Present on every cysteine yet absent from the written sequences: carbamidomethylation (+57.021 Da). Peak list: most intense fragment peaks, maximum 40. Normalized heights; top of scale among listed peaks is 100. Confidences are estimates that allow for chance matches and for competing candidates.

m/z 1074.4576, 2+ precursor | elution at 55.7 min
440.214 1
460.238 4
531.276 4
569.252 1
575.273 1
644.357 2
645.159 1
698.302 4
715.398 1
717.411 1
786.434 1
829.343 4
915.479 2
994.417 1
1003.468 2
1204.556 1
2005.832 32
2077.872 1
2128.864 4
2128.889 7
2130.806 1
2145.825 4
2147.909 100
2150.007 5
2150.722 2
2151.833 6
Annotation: precursor 2147.909; y18 2005.832; y4 460.238; b7 698.302; y5 531.276; b8 829.343; y6 644.357; y9 915.479; b5 440.214; y8 786.434; b6 569.252; y18-H2O^2+ 994.417; y11 1204.556; y7 715.398
Candidates:
#1 AAPAEEEMDECEAALASEPK: 99%
Modified residues: only the fixed ones | Molecular formula: C87H138N22O37S2 | Monoisotopic mass: 2146.9035 Da | Error: -1.3 ppm | Matched intensity: 81% | Bonds covered: 12 of 19 | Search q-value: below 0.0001 | Precursor neutral mass: 2146.901 Da

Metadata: Digest: trypsin. MS instrument: timsTOF Pro.